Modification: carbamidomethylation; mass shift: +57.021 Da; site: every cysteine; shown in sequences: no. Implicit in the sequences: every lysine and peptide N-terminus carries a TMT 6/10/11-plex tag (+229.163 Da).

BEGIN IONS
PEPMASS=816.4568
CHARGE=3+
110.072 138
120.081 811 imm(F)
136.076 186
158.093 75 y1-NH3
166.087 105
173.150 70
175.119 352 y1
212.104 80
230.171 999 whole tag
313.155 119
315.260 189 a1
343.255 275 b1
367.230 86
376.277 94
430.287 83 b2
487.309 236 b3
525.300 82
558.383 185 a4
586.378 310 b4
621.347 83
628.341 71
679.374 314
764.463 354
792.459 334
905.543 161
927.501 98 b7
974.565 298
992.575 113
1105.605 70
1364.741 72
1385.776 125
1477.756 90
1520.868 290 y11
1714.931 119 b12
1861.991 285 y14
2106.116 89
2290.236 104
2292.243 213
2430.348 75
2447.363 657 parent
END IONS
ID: LSGVPEDATKEEILNAFR (0.90)
Modified residues: only the fixed ones | Elemental formula: C103[13C]8H181N25[15N]2O34 | Error: +0.5 ppm | Bonds covered: 7 of 17 | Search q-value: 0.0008 | Source protein: RNA-binding protein 6 (RBM6, P78332) | Location: 460-477 | Organism: Homo sapiens | Precursor neutral mass: 2446.349 Da

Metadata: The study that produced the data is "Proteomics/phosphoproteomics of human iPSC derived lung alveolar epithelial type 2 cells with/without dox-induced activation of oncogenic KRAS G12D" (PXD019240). The biological material was derived from Homo sapiens. Conditions of this sample: strain: iPSC line with NKX2-1 GFP and SFTPC tdTomato reporters; material: iPSC-derived alveolar epithelial type 2 cells; genotype: doxycycline-inducible KRAS G12D in AAVS1; extract: whole proteome; tmt mix: doxycycline vs vehicle. Digestion protease: trypsin. Acquisition instrument: Q Exactive HF-X. Fragment m/z values are singly charged equivalents where a charge could be assigned, and as recorded otherwise.